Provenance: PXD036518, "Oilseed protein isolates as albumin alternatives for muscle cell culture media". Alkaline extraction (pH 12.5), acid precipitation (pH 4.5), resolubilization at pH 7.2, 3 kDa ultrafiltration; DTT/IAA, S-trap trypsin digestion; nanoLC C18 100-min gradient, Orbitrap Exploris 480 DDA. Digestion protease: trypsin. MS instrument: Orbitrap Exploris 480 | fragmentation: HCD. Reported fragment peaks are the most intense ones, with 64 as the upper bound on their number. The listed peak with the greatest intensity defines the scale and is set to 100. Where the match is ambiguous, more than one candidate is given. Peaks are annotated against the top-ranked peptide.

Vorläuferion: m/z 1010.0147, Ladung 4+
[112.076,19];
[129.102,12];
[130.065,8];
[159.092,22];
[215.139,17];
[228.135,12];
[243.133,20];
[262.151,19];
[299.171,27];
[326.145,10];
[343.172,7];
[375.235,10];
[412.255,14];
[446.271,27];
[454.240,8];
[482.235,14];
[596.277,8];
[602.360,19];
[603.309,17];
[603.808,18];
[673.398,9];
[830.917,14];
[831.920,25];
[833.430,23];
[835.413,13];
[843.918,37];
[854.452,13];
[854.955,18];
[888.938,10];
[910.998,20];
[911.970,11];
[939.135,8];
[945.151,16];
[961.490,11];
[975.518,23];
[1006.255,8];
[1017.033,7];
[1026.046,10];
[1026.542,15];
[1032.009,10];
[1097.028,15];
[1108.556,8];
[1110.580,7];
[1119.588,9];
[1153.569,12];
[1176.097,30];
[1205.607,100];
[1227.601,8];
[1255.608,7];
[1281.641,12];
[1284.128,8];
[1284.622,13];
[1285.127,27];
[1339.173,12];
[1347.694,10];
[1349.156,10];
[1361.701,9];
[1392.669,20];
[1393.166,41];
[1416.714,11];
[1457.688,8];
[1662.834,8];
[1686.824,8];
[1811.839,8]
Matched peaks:
| m/z | ion |
|---|---|
| 262.15 | y2 +SR |
| 375.24 | y3 +L |
| 446.27 | y4 +A |
| 602.36 | y6 +GV |
| 673.40 | y7 +A |
| 833.43 | y8 +C(+57.02) |
| 961.49 | y9 +Q |
| 1108.56 | y10 +F |
| 1205.61 | y11 +P |
| 603.31 | y11^2+ |
| 1361.70 | y12 +K(+27.99) |
| 1686.82 | y15 +PNN |
| 843.92 | y15^2+ |
| 228.14 | b2 +LN |
| 299.17 | b3 +A |
| 412.26 | b4 +L |
| 854.45 | b16^2+ |
| 911.00 | b17^2+ +I |
| 975.52 | b18^2+ +E |
| 1026.05 | b19^2+ +T |
| 1176.10 | b21^2+ +WN |
| 1281.64 | b23^2+ +PN |
| 1416.71 | b25^2+ +NK(+27.99) |
| 835.41 | y15-NH3^2+ |
| 1017.03 | b19-H2O^2+ |
| 1110.58 | b20-NH3^2+ |
| 215.14 | int. IE-CO |
| 243.13 | int. IE |
| 326.15 | int. NPN |
| 482.24 | int. PNNK(+27.99) |
| 159.09 | imm. W |
| 603.81 | y11^2+ M+1 |
| 854.96 | b16^2+ M+1 |
| 1026.54 | b19^2+ M+1 |
Peptide call: LNALKPDNRIESEGGLIETWNPNNK(+27.99)PFQC(+57.02)AGVALSR [90%]
Modifications: formylation on K25 and carbamidomethylation on C29; Elemental formula: C175H278N52O56S; Monoisotopic mass: 4036.0225 Da; Precursor error: +1.8 ppm; Share of listed intensity explained: 63%; Backbone bonds with an ion: 19 of 35; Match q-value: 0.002; Organism: Glycine max